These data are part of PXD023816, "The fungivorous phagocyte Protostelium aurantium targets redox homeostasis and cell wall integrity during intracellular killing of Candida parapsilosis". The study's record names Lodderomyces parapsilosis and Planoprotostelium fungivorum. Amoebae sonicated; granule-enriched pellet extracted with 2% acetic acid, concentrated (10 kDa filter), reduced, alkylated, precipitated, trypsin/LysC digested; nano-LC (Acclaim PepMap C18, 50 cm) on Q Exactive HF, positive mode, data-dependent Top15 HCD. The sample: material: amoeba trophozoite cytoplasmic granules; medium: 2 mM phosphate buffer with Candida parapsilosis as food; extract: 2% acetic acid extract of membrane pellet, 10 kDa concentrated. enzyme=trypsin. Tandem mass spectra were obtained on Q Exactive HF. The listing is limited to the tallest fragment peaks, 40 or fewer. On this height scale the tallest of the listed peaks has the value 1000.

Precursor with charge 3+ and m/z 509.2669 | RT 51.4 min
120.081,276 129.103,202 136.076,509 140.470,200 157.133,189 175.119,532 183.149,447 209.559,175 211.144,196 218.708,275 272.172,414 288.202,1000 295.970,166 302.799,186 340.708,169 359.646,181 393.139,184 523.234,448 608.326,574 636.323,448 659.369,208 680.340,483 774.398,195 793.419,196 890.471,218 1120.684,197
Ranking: {"GRDHGLPLYNDIR": "very high, 99%"}
Molecular formula: C66H104N22O20
Theoretical neutral mass: 1524.7797 Da
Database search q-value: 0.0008
Protein: Peroxidase (PROFUN_02873, A0A2P6NRY4)
Assignments: 175.119 = y1+ | 288.202 = y2+ | 680.340 = y5+ | 793.419 = y6+ | 890.471 = y7+ | 523.234 = b5+ | 636.323 = b6+ | 608.326 = a6+ | 183.149 = int LP-CO | 211.144 = int LP | 393.139 = int YND | 136.076 = imm. Y